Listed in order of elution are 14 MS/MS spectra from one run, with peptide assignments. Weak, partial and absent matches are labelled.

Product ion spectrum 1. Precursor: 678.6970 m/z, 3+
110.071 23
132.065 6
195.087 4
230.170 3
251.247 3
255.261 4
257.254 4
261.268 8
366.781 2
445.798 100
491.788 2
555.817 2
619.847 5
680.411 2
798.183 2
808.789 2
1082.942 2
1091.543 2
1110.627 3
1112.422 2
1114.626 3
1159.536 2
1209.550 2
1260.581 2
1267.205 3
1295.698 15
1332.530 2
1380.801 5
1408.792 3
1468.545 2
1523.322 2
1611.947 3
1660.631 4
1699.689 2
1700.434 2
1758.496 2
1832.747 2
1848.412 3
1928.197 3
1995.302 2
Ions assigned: -
First choice: unidentified

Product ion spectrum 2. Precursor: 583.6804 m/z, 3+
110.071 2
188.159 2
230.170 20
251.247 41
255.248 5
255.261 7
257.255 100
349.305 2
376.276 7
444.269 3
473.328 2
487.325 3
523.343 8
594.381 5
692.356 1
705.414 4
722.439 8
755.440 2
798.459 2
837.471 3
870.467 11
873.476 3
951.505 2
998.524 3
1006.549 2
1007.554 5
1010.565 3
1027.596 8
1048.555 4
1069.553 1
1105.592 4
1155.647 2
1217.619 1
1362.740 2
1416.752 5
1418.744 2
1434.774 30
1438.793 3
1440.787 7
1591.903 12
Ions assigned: 376.276 -> y1 +K[TMT6plex] | 523.343 -> y2 +F | 594.381 -> y3 +A | 722.439 -> y4 +Q | 837.471 -> y5 +D | 951.505 -> y6 +N | 1048.555 -> y7 +P | 1105.592 -> y8 +G | 1027.596 -> b6 | 1155.647 -> b7 +Q | 705.414 -> y4-NH3 | 1010.565 -> b6-NH3 | 230.170 -> whole tag
First choice: [TMT6plex]-GK[TMT6plex]GPNDQAFK[TMT6plex]
Confidence in the match: 0.75

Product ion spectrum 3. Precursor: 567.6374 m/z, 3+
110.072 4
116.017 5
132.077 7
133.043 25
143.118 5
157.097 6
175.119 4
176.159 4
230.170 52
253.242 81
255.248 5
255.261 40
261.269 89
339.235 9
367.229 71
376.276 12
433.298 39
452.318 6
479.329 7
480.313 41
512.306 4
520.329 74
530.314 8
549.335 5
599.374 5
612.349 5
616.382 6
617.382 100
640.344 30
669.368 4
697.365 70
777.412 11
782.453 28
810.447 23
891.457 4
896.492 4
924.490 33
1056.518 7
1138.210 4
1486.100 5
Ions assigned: 376.276 -> y1 +K[TMT6plex] | 433.298 -> y2 +G | 520.329 -> y3 +S | 617.382 -> y4 +P | 777.412 -> y5 +C[Carbamidomethyl] | 891.457 -> y6 +N | 367.229 -> b1 +[TMT6plex]-H | 480.313 -> b2 +I | 640.344 -> b3 +C[Carbamidomethyl] | 697.365 -> b4 +G | 810.447 -> b5 +L | 924.490 -> b6 +N | 599.374 -> y4-H2O | 339.235 -> a1 | 452.318 -> a2 | 612.349 -> a3 | 669.368 -> a4 | 782.453 -> a5 | 896.492 -> a6 | 110.072 -> H immonium | 133.043 -> C(cam) immonium | 230.170 -> whole tag
First choice: [TMT6plex]-HIC[Carbamidomethyl]GLNC[Carbamidomethyl]PSGK[TMT6plex]
Confidence in the match: 0.75

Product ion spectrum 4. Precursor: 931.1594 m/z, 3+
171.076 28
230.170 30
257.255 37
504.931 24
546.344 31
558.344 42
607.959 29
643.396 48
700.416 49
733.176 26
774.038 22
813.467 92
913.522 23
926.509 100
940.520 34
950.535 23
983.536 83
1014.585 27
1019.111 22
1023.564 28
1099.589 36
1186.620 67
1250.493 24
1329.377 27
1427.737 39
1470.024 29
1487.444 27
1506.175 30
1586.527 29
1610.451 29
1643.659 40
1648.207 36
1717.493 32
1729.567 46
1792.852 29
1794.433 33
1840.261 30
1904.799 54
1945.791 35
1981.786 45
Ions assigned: 546.344 -> y3 +P[Oxidation]GK[TMT6plex] | 643.396 -> y4 +P | 700.416 -> y5 +G | 926.509 -> y7 +P[Oxidation]P[Oxidation] | 983.536 -> y8 +G | 558.344 -> b3 +[TMT6plex]-SIQ | 813.467 -> b6 +GPT | 1099.589 -> b10 | 1186.620 -> b11 +S | 230.170 -> whole tag
First choice: [TMT6plex]-SIQGPTGATGSP[Oxidation]GVQGPAGP[Oxidation]P[Oxidation]GPP[Oxidation]GK[TMT6plex]
Confidence in the match: 0.35

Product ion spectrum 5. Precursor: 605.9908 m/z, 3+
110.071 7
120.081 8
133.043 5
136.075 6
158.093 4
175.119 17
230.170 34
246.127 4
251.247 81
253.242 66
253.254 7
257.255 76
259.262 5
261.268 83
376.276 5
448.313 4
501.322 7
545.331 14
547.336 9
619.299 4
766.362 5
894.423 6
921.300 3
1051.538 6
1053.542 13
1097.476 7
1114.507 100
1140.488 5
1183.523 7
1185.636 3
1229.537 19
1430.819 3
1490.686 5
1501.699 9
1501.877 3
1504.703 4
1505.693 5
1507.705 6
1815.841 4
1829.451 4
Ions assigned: 175.119 -> y1 +R | 619.299 -> y5 | 766.362 -> y6 +F | 894.423 -> y8 +GA | 1114.507 -> y10 +GY | 1229.537 -> y11 +N[Deamidated] | 158.093 -> y1-NH3 | 1097.476 -> y10-NH3 | 120.081 -> F immonium | 133.043 -> C(cam) immonium | 136.075 -> Y immonium | 230.170 -> whole tag
First choice: [TMT6plex]-K[TMT6plex]N[Deamidated]GYGAFGNC[Carbamidomethyl]LR
Confidence in the match: 0.65

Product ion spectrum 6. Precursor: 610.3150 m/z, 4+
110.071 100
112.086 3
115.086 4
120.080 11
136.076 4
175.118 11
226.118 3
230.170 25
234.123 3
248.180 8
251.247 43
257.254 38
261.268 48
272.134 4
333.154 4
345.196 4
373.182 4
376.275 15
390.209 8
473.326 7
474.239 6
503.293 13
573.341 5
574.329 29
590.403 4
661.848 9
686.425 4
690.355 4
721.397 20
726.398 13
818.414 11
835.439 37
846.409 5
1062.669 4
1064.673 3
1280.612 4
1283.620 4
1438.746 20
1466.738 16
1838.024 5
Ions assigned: 175.118 -> y1 +R | 390.209 -> y3 +TN | 503.293 -> y4 +L | 574.329 -> y5 +A | 721.397 -> y6 +F | 835.439 -> y7 +N | 345.196 -> b1 +[TMT6plex]-D | 474.239 -> b2 +E | 661.848 -> b10++ | 690.355 -> b11++ +G | 1466.738 -> b12 +S | 272.134 -> y2-NH3 | 373.182 -> y3-NH3 | 818.414 -> y7-NH3 | 726.398 -> b4-NH3 | 1438.746 -> a12 | 226.118 -> internal PQ | 333.154 -> internal NFA | 110.071 -> H immonium | 112.086 -> R-NH3 immonium | 120.080 -> F immonium | 230.170 -> whole tag
First choice: [TMT6plex]-DELRPQLGS[Dehydrated]DGSHNFALTNR
Confidence in the match: 0.70
Next best: [TMT6plex]-DELRPQLGSD[Dehydrated]GSHNFALTNR (0.10)

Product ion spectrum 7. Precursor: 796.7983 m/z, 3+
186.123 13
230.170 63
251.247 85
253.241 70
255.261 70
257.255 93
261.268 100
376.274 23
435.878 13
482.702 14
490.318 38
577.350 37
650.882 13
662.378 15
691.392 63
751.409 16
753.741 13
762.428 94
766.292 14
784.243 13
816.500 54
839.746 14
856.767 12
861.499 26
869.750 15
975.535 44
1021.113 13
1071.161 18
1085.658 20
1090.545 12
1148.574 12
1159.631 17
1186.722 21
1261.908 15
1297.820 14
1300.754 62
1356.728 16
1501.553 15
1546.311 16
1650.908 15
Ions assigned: 376.274 -> y1 +K[TMT6plex] | 490.318 -> y3 +GG | 577.350 -> y4 +S | 691.392 -> y5 +N | 762.428 -> y6 +A | 861.499 -> y7 +V | 975.535 -> y8 +N | 816.500 -> b3 +[TMT6plex]-NK[TMT6plex]N[Deamidated] | 1085.658 -> b6 +GIV | 1186.722 -> b7 +T | 1300.754 -> b8 +N | 650.882 -> b8++ | 230.170 -> whole tag
First choice: [TMT6plex]-NK[TMT6plex]N[Deamidated]GIVTNINVANSGGK[TMT6plex]
Confidence in the match: 0.95
Next best: [TMT6plex]-N[Deamidated]K[TMT6plex]NGIVTNINVANSGGK[TMT6plex] (0.05)

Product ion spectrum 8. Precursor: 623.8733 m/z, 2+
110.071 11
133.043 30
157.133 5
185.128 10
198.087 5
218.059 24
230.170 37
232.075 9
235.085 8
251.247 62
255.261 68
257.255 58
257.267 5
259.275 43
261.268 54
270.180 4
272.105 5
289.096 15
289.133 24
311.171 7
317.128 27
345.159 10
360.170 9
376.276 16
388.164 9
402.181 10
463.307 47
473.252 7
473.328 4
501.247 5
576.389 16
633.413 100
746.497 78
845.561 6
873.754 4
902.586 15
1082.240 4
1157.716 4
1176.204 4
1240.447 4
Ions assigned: 376.276 -> y1 +K[TMT6plex] | 463.307 -> y2 +S | 576.389 -> y3 +I | 633.413 -> y4 +G | 746.497 -> y5 +I | 845.561 -> y6 +V | 902.586 -> y7 +G | 185.128 -> b2 +LA | 345.159 -> b3 +C[Carbamidomethyl] | 402.181 -> b4 +G | 501.247 -> b5 +V | 157.133 -> a2 | 473.252 -> a5 | 270.180 -> internal GVI | 289.096 -> internal AC[Carbamidomethyl]G | 317.128 -> internal C[Carbamidomethyl]GV | 388.164 -> internal AC[Carbamidomethyl]GV | 133.043 -> C(cam) immonium | 230.170 -> whole tag
First choice: LAC[Carbamidomethyl]GVIGISK[TMT6plex]
Confidence in the match: 0.99

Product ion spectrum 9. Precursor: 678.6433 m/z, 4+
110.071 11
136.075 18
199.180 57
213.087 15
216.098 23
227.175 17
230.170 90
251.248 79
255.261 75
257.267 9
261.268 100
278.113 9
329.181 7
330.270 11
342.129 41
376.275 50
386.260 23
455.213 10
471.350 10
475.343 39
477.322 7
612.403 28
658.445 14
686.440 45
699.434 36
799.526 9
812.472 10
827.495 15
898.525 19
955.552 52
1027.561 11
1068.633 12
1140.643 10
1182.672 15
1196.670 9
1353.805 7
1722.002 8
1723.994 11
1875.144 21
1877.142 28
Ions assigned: 376.275 -> y1 +K[TMT6plex] | 475.343 -> y2 +V | 612.403 -> y3 +H | 699.434 -> y4 +S | 827.495 -> y5 +Q | 898.525 -> y6 +A | 955.552 -> y7 +G | 1068.633 -> y8 +L | 1182.672 -> y9 +N | 227.175 -> b2 +II | 199.180 -> a2 | 329.181 -> internal ISQ | 342.129 -> internal PDE | 455.213 -> internal PDEI | 686.440 -> internal SQIK[TMT6plex] | 110.071 -> H immonium | 136.075 -> Y immonium | 230.170 -> whole tag
First choice: IISQIK[TMT6plex]PDEIYNLGAQSHVK[TMT6plex]
Confidence in the match: 0.99

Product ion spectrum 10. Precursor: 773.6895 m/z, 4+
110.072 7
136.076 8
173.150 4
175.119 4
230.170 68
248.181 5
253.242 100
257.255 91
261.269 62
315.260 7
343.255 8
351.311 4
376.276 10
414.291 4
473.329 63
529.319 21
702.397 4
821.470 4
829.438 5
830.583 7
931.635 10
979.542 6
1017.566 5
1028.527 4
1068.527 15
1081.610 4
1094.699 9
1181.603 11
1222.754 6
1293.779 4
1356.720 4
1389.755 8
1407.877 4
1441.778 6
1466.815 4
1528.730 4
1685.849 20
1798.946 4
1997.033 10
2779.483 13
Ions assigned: 376.276 -> y1 +K[TMT6plex] | 473.329 -> y2 +P | 830.583 -> y3 +K[TMT6plex] | 931.635 -> y4 +T | 1094.699 -> y5 +Y | 1222.754 -> y6 +Q | 1293.779 -> y7 +A | 343.255 -> b1 +[TMT6plex]-I | 414.291 -> b2 +A | 529.319 -> b3 +D | 1028.527 -> b7 | 1685.849 -> b14 | 1798.946 -> b15 +L | 1081.610 -> y16-NH3++ | 1068.527 -> b8-NH3 | 1181.603 -> b9-NH3 | 315.260 -> a1 | 136.076 -> Y immonium | 230.170 -> whole tag
First choice: [TMT6plex]-IADNNRN[Deamidated]GLLSASELAQYTK[TMT6plex]PK[TMT6plex]
Confidence in the match: 0.80
Next best: [TMT6plex]-IADNN[Deamidated]RNGLLSASELAQYTK[TMT6plex]PK[TMT6plex] (0.10); [TMT6plex]-IADN[Deamidated]NRNGLLSASELAQYTK[TMT6plex]PK[TMT6plex] (0.05)

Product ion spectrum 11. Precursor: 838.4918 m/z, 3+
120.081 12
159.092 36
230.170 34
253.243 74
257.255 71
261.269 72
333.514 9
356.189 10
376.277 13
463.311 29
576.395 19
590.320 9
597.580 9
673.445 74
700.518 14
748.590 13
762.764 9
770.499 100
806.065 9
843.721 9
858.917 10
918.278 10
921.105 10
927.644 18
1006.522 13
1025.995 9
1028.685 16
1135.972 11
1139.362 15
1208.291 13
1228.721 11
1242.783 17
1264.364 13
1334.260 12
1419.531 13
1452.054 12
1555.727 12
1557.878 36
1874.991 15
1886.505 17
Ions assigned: 376.277 -> y1 +K[TMT6plex] | 463.311 -> y2 +S | 576.395 -> y3 +L | 673.445 -> y4 +P | 770.499 -> y5 +P | 700.518 -> b2 +[TMT6plex]-LK[TMT6plex] | 927.644 -> b4 +VQ | 1028.685 -> b5 +T | 1242.783 -> b7 +VN[Deamidated] | 1557.878 -> b10 +GEE | 159.092 -> W immonium | 230.170 -> whole tag
First choice: [TMT6plex]-LK[TMT6plex]VQTVN[Deamidated]GEEWPPLSK[TMT6plex]
Confidence in the match: 0.90

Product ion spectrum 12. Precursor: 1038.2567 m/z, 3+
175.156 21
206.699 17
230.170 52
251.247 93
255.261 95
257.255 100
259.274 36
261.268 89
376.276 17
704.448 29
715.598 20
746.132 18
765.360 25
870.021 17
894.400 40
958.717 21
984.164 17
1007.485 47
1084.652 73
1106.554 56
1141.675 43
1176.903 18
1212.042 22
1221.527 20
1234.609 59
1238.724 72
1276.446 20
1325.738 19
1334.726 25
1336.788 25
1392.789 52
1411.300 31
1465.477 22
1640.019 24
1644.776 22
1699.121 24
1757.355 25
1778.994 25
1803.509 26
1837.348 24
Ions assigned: 376.276 -> y1 +K[TMT6plex] | 704.448 -> y5 | 1084.652 -> y9 | 1141.675 -> y10 +G | 1238.724 -> y11 +P | 765.360 -> b4 | 894.400 -> b5 +E | 1007.485 -> b6 +L | 1106.554 -> b7 +V | 1234.609 -> b9 +AG | 230.170 -> whole tag
First choice: [TMT6plex]-ENYEELVAGLK[TMT6plex]GP[Oxidation]PGPP[Oxidation]GIGLTGK[TMT6plex]
Confidence in the match: 0.20
Next best: [TMT6plex]-ENYEELVAGLK[TMT6plex]GPP[Oxidation]GPP[Oxidation]GIGLTGK[TMT6plex] (0.15)

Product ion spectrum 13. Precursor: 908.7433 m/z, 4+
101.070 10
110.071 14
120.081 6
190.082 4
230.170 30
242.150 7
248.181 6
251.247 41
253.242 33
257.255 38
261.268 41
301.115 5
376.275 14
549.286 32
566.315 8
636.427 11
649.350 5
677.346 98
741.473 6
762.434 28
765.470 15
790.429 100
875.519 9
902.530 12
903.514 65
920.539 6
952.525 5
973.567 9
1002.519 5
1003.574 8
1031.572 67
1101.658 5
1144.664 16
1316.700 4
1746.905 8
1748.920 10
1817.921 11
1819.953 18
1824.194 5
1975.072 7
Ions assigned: 376.275 -> y1 +K[TMT6plex] | 636.427 -> y3 +FL | 765.470 -> y4 +E | 902.530 -> y5 +H | 973.567 -> y6 +A | 952.525 -> y12++ | 1975.072 -> y13 +A | 549.286 -> b3 +[TMT6plex]-FGD | 677.346 -> b4 +Q | 790.429 -> b5 +I | 903.514 -> b6 +L | 1031.572 -> b7 +Q | 1144.664 -> b8 +I | 1316.700 -> b10 +N[Deamidated]G | 649.350 -> a4 | 762.434 -> a5 | 875.519 -> a6 | 1003.574 -> a7 | 242.150 -> internal QI | 301.115 -> internal GDQ | 101.070 -> Q immonium | 110.071 -> H immonium | 120.081 -> F immonium | 230.170 -> whole tag
First choice: [TMT6plex]-FGDQILQIN[Deamidated]GQNVAGWNTDK[TMT6plex]AHEFLK[TMT6plex]
Confidence in the match: 0.90

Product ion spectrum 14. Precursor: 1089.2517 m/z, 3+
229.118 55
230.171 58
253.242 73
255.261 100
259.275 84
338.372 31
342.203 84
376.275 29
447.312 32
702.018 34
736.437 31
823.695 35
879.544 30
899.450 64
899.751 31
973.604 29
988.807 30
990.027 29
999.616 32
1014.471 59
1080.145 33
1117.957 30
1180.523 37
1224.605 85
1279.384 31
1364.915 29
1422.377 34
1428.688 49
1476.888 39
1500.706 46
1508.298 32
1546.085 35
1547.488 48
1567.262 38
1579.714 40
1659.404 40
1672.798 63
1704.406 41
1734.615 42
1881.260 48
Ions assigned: 376.275 -> y1 +K[TMT6plex] | 447.312 -> y2 +A | 899.450 -> y5 +C[Carbamidomethyl]YE | 1014.471 -> y6 +D | 1224.605 -> y8 +PI | 1428.688 -> y10 +GF | 1672.798 -> y12 +PF | 229.118 -> b2 +ID | 342.203 -> b3 +I | 230.171 -> whole tag
First choice: IDIILGPVTC[Carbamidomethyl]GPK[TMT6plex]PFGFPIDC[Carbamidomethyl]YEAK[TMT6plex]
Confidence in the match: 0.90

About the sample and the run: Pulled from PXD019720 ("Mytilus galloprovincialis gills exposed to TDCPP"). Sample origin: Mytilus galloprovincialis. The sample: run type: fraction series; material: gills; mixed conditions: control, solvent control (acetone) and TDCPP 10 µg/L at 7 and 28 days; extract: high pH reversed-phase peptide fraction; fraction: fraction 6. Cleavage enzyme: trypsin. Instrument of acquisition: LTQ Orbitrap Elite.